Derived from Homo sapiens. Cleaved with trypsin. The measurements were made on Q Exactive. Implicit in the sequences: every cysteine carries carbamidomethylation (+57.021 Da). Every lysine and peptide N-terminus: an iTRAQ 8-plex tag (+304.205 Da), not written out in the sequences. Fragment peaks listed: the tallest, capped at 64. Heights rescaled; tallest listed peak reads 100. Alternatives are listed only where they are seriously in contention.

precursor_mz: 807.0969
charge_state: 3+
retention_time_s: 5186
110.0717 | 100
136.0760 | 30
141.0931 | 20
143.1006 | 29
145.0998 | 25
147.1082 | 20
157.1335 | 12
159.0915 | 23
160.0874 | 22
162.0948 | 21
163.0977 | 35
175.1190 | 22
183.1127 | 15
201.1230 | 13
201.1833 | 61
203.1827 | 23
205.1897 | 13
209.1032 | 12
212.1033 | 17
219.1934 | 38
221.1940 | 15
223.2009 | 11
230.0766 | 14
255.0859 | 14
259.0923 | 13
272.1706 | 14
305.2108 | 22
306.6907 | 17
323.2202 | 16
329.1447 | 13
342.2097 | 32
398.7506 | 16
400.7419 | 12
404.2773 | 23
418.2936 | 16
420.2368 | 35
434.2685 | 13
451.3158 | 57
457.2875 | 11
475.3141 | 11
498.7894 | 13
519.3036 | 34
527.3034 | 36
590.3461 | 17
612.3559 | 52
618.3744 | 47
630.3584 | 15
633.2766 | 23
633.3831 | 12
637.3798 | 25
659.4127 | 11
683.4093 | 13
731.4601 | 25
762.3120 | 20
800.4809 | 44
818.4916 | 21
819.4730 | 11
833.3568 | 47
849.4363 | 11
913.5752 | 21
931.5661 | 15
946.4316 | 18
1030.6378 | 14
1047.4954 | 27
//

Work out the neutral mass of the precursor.
The expression (m/z − 1.00728) × 3 evaluates to 2418.269 Da.

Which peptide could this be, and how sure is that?
1. DVVLSIVNDLTIAESNCPR (0.99)

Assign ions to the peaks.
y_1 at 175.1190, y_2 at 272.1706, tag ion at 305.2108, int VND at 329.1447, b_1 at 420.2368, b_2 at 519.3036, b_3 at 618.3744, y_5 at 633.2766, b_4 at 731.4601, y_6 at 762.3120, b_5-H2O at 800.4809, b_5 at 818.4916, y_7 at 833.3568, b_6-H2O at 913.5752, b_6 at 931.5661, y_8 at 946.4316, b_7 at 1030.6378, y_9 at 1047.4954

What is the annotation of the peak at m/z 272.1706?
The m/z 272.1706 peak is y_2, meaning the last 2 residues (PR), charge 1+.

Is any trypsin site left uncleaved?
No, none.